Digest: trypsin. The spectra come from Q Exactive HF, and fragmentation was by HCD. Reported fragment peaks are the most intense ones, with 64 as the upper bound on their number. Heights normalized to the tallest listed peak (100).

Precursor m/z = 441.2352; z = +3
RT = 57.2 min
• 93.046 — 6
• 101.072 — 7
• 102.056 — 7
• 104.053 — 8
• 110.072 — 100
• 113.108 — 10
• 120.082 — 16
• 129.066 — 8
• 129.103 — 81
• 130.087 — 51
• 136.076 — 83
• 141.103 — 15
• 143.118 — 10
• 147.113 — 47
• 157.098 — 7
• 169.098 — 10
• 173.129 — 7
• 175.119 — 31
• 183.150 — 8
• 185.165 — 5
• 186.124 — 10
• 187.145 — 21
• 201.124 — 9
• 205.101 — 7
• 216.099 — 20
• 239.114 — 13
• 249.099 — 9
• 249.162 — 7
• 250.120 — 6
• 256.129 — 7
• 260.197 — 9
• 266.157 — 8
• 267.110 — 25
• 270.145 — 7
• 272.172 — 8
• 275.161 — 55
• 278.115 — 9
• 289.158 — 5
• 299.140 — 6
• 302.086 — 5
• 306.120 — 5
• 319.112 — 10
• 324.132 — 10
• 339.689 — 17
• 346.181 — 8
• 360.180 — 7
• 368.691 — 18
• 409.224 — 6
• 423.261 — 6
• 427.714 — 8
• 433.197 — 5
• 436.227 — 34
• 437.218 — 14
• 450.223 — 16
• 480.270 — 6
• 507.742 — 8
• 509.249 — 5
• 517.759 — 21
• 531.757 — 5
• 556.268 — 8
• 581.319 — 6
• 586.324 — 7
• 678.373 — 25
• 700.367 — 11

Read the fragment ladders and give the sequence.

The neutral mass of the precursor (m/z 441.2352, 3+) is 1320.684 Da.

y ladder, read from the C-terminal end, beginning with water plus a proton (19.018):
y1 147.113: +128.095 = K
y2 260.197: +113.084 = L/I
y3 423.261: +163.064 = Y
y4 586.324: +163.063 = Y
y5 700.367: +114.043 = N
Difference between MH+ and the last y ion: 621.32 = residues not identified by this step

With a proton (1.007) as the starting point, the b ladder from the N-terminus reads:
b2 267.110: +266.103 = a gap that fits E + H (order open)
b3 324.132: +57.022 = G
b4 437.218: +113.086 = L/I

Given the precursor mass, the b ion at 437.218 and the y ion at 700.367 break bonds that are 185.11 apart: K(+57.02)

So far the sequence reads [266.103 Da]GLK(+57.02)NYYLK, with masses in place of the unread parts. L = Leu or Ile.

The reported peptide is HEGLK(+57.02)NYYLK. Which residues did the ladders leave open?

The gap of 266.103 is HE, calculated 266.102.
Whole peptide: calculated 1320.683 Da, measured 1320.684.

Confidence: 0.90
Explained peaks: 102.056 = imm. E; 110.072 = imm. H; 129.103 = y1-H2O+; 130.087 = y1-NH3+; 136.076 = imm. Y; 147.113 = y1+; 239.114 = a2+; 249.099 = b2-H2O+; 250.120 = internal NY-CO; 260.197 = y2+; 267.110 = b2+; 278.115 = internal NY; 306.120 = b3-H2O+; 324.132 = b3+; 360.180 = b6-NH3++; 368.691 = b6++; 423.261 = y3+; 437.218 = b4+; 450.223 = b7++; 531.757 = b8++; 586.324 = y4+; 700.367 = y5+